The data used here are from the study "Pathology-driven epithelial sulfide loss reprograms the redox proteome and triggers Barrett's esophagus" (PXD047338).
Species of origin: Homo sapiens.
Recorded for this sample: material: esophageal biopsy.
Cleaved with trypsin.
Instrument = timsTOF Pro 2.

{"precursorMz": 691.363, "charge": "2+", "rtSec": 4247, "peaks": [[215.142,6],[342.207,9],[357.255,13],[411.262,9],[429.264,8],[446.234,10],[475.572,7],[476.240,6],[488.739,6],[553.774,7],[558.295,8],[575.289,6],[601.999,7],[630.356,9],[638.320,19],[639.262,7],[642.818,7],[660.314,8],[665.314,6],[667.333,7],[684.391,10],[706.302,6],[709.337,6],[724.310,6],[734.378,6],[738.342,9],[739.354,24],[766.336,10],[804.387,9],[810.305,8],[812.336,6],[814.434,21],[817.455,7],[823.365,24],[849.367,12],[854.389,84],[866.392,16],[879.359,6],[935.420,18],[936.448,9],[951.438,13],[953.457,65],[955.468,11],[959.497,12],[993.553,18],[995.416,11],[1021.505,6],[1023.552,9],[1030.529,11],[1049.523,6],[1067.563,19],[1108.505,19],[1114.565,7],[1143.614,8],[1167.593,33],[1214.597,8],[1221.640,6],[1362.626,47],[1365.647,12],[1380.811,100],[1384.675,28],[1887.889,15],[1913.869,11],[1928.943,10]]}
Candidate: TLTIVDTGIGM[+31.9898]TK
Confidence: 20%
Lower-ranked matches: TLTLVDTGIGM[+31.9898]TK, probability 20%
Marked peaks for the first candidate: 638.320 y6; 739.354 y7; 854.389 y8; 953.457 y9; 1167.593 y11; 215.142 b2; 429.264 b4; 936.448 y9-NH3; 1049.523 y10-NH3; 575.289 y11-H2O(2+); 411.262 b4-H2O